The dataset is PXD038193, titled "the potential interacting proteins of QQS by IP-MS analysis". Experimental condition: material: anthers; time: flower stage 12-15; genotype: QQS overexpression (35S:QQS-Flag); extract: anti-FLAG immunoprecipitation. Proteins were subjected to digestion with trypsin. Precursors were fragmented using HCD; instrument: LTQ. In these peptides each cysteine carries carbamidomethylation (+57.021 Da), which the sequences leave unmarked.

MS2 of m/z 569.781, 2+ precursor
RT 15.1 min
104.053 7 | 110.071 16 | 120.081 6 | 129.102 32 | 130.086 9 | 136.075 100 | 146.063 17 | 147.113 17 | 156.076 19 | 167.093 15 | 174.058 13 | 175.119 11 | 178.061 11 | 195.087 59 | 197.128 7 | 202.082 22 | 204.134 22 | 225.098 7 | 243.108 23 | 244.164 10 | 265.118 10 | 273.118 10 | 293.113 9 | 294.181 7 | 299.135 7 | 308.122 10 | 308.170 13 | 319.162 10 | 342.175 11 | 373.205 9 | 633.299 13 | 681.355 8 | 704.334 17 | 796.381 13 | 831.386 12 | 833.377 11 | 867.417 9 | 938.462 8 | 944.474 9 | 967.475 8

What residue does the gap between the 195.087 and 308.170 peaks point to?
Spacing 113.083 -> leucine or isoleucine (L/I), residue mass 113.084.

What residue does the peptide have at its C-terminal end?
Lysine, written K.

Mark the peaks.
mz,ion
136.08,immonium Y
195.09,b2
129.10,y1-H2O
204.13,y2
147.11,y1
110.07,immonium H
167.09,a2
308.17,b3
831.39,y7
319.16,y3
944.47,y8
130.09,y1-NH3

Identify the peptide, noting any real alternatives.
GHISYYVN[Deamidated]GK
Estimated confidence: confident, 98%
Other possibilities: nothing close

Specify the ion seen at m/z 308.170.
You are looking at b3 at m/z 308.170, which corresponds to the first 3 residues (GHI), charge 1+.

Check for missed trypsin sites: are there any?
Zero missed sites.